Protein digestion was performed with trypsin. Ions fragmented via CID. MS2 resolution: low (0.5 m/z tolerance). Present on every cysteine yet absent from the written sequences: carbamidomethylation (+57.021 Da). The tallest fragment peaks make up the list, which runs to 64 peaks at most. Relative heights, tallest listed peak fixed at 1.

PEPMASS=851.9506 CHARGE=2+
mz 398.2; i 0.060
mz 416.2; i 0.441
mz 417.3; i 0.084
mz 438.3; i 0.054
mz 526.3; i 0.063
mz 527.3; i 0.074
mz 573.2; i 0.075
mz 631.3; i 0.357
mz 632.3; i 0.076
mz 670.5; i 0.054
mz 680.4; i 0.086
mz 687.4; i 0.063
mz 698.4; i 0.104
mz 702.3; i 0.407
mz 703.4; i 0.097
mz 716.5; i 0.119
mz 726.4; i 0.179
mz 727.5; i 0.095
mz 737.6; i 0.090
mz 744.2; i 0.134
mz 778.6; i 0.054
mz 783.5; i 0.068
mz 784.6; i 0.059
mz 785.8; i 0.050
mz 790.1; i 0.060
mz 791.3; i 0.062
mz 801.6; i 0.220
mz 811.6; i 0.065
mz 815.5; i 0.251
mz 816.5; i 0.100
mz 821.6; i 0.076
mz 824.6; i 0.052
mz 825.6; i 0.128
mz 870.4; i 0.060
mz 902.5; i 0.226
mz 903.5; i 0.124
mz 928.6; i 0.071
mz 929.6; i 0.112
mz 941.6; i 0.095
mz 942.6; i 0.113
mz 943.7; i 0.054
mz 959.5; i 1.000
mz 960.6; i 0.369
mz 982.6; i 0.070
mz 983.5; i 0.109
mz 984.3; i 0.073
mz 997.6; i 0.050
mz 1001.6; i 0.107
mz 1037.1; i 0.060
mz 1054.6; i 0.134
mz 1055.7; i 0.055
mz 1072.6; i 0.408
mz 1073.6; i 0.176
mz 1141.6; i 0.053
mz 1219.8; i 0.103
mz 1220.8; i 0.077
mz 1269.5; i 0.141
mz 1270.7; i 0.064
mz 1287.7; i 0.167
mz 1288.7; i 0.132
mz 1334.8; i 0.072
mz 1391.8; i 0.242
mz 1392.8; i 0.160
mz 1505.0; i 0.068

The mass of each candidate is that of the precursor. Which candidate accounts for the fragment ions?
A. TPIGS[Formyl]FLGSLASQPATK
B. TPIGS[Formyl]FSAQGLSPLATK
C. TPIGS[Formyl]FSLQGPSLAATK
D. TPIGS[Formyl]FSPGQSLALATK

Pick A, TPIGS[Formyl]FLGSLASQPATK. In terms of matched b and y ions, the counts are 15 for A, 7 for B, 10 for C and 10 for D.

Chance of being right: 85%
Explained peaks: 959.5: y10, 416.2: y4, 1072.6: y11, 702.3: y7, 960.6: y10 M+1, 631.3: y6 or b6, 815.5: y8, 1391.8: y14, 902.5: y9, 801.6: y16++ or b8, 726.4: b7-H2O, 1073.6: y11 M+1, 1287.7: b13, 1392.8: y14 M+1, 1054.6: b11-H2O or y11-H2O, 1288.7: b13 M+1, 903.5: y9 M+1, 716.5: a7, 942.6: y10-NH3, 983.5: b10-H2O, 1001.6: b10, 1219.8: y12, 816.5: y8 M+1, 703.4: y7 M+1, 727.5: b7-H2O M+1, 941.6: y10-H2O, 417.3: y4 M+1, 1220.8: y12 M+1, 527.3: y5-NH3, 1334.8: y13, 783.5: b8-H2O, 526.3: y5-H2O, 687.4: y14-H2O++, 398.2: y4-H2O, 870.4: b9-H2O, 943.7: y10-NH3 M+1, 1141.6: b12-H2O